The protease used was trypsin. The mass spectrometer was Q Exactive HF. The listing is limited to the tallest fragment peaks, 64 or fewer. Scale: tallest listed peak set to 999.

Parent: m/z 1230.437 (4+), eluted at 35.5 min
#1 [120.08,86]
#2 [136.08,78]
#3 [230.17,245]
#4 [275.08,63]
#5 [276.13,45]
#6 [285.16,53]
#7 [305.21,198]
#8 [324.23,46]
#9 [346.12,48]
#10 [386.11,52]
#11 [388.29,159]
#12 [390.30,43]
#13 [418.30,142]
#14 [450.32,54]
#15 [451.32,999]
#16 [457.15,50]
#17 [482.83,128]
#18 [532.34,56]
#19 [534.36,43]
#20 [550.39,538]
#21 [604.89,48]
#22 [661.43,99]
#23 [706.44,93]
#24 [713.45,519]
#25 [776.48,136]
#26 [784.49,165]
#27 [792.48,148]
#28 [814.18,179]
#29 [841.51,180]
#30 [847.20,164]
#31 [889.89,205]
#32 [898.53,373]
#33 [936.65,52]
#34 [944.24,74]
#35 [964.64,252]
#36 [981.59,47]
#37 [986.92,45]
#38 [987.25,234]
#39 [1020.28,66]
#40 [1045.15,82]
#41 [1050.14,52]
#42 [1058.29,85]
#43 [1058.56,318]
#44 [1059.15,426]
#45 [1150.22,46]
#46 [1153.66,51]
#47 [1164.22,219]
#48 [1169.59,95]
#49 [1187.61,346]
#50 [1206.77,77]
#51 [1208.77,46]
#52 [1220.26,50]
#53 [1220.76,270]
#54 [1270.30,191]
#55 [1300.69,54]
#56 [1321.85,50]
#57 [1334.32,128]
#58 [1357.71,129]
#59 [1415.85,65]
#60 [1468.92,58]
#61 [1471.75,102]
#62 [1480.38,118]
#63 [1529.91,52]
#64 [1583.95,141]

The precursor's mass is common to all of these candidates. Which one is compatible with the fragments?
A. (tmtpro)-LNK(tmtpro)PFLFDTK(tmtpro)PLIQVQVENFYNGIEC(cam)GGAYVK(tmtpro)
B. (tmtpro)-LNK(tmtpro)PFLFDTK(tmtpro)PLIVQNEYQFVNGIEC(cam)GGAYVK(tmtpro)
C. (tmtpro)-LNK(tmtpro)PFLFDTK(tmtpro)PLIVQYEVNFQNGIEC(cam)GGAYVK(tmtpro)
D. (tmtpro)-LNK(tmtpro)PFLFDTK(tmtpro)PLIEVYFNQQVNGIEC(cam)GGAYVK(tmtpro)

The answer is (tmtpro)-LNK(tmtpro)PFLFDTK(tmtpro)PLIVQYEVNFQNGIEC(cam)GGAYVK(tmtpro), option C. How many b and y ions does each candidate match? 30 for A, 32 for B, 39 for C and 28 for D.

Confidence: 99%
Fragment annotation:
ion	m/z
y1	451.32
y2	550.39
y3	713.45
y4	784.49
y5	841.51
y6	898.53
y7	1058.56
y8	1187.61
y9	1300.69
y10	1357.71
y11	1471.75
b1	418.30
b2	532.34
b3	964.64
b3++	482.83
b5	1208.77
b5++	604.89
b6	1321.85
b6++	661.43
b7	1468.92
b8	1583.95
b8++	792.48
b10++	1059.15
b10+++	706.44
b12++	1164.22
b12+++	776.48
b13++	1220.76
b13+++	814.18
b14++	1270.30
b14+++	847.20
b15++	1334.32
b15+++	889.89
b16++	1415.85
b16+++	944.24
b17++	1480.38
b17+++	987.25
b18++	1529.91
b18+++	1020.28
b19+++	1058.29
y8-H2O	1169.59
b10-H2O++	1050.14
a1	390.30
a3	936.65
internal-C(cam)GG	275.08
internal-FQ	276.13
internal-NGI	285.16
internal-PLI	324.23
internal-C(cam)GGA	346.12
internal-TK(tmtpro)	534.36
immonium F	120.08
immonium Y	136.08
whole tag	305.21